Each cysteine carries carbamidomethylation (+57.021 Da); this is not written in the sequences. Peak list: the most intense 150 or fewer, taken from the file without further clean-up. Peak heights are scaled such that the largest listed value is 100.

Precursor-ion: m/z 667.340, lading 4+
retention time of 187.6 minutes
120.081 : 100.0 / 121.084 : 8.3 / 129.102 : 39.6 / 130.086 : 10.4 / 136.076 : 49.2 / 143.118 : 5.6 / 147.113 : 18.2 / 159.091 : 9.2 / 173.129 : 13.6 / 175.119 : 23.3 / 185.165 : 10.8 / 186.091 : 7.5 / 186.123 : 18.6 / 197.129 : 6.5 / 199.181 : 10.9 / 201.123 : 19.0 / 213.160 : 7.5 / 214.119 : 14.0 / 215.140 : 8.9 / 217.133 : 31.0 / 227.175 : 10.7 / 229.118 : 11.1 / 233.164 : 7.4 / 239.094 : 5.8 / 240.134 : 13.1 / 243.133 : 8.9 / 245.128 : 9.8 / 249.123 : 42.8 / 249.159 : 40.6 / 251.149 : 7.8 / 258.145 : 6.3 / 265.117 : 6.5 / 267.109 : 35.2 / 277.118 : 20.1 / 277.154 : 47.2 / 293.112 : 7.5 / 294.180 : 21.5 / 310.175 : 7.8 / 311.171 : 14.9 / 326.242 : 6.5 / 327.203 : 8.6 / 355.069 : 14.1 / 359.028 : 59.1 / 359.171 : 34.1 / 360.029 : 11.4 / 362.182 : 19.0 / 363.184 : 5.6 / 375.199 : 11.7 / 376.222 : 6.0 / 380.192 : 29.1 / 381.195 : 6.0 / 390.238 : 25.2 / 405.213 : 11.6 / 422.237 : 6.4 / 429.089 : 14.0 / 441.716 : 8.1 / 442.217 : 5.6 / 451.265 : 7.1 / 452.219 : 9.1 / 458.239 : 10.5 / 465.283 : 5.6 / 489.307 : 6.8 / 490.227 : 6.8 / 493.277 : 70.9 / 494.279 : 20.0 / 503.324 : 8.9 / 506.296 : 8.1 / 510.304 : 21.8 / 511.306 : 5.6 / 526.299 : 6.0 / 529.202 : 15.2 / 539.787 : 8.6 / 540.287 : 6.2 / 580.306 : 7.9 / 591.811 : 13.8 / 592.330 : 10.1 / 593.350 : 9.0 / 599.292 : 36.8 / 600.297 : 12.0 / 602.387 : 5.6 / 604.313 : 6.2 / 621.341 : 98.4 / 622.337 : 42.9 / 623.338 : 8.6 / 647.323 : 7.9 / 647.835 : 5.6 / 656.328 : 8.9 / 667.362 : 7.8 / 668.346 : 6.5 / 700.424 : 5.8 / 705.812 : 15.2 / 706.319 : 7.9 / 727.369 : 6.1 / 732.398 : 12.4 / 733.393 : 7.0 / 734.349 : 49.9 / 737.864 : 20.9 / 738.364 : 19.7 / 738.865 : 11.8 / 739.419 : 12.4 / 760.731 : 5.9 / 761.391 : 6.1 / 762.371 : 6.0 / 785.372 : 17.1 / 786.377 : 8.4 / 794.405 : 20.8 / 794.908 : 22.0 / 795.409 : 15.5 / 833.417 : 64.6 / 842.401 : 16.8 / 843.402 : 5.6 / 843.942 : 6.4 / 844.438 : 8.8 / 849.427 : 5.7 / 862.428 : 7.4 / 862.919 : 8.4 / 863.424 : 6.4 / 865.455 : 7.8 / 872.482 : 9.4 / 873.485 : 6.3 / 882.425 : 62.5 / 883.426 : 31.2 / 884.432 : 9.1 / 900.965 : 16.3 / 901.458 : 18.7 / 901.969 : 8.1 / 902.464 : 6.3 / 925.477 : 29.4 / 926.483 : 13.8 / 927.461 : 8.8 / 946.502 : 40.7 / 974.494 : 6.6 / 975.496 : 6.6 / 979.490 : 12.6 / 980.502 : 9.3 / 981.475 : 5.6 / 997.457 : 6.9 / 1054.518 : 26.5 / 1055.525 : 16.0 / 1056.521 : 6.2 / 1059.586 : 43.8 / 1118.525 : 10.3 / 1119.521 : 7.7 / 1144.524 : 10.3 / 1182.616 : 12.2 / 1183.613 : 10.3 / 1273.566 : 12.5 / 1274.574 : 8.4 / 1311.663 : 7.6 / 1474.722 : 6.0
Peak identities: y1 = 147.113, y2 = 294.180, y3 = 422.237, y6 = 739.419, y8 = 925.477, y9 = 1054.518, y10 = 1182.616, y10^2 = 591.811, y11 = 1311.663, y11^2 = 656.328, y12 = 1474.722, y12^2 = 737.864, y13^2 = 794.405, y14^2 = 843.942, y15^2 = 900.965, y16^2 = 974.494, b2 = 267.109, b3 = 380.192, b4 = 493.277, b5 = 621.341, b5^2 = 311.171, b7 = 865.455, b8 = 979.490, b9^2 = 539.787, y1-H2O = 129.102, y1-NH3 = 130.086, y2-NH3 = 277.154, y3-NH3 = 405.213, y11-H2O^2 = 647.323, b3-H2O = 362.182, b5-NH3 = 604.313, a4 = 465.283, int NVL = 327.203, int PFN = 359.171, int VLY = 376.222, int PFNV = 458.239, immonium F = 120.081, immonium Y = 136.076, immonium F iso1 = 121.084, b3-H2O iso1 = 363.184, b3 iso1 = 381.195, b4 iso1 = 494.279, b9^2 iso1 = 540.287, y12^2 iso1 = 738.364, y12^2 iso2 = 738.865, y13^2 iso1 = 794.908, y13^2 iso2 = 795.409, y14^2 iso1 = 844.438, y8 iso1 = 926.483, y9 iso1 = 1055.525, y9 iso2 = 1056.521, y10 iso1 = 1183.613
Candidates, best first: {"HELLQPFNVLYEKEGEFVAQFK via the M+1 peak": 0.90}
Molecular formula: C126H185N29O35
Calculated mass: 2664.3588 Da
Protein's organism: Homo sapiens
Observed mass: 2665.331 Da (M+1 peak)
Order not fixed by the main ion series: H1-E2, G15-E16, F17-A19

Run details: organism=Homo sapiens. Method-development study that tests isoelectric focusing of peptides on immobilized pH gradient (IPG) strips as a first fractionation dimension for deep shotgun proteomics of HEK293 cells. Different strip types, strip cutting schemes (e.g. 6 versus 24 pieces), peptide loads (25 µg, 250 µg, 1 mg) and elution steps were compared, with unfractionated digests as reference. Conditions of this sample: run type: fraction series; strain: HEK293; material: cells; dose: 250 µg peptide; fraction: 03. The proteins were cleaved with trypsin. Fragmentation technique: HCD.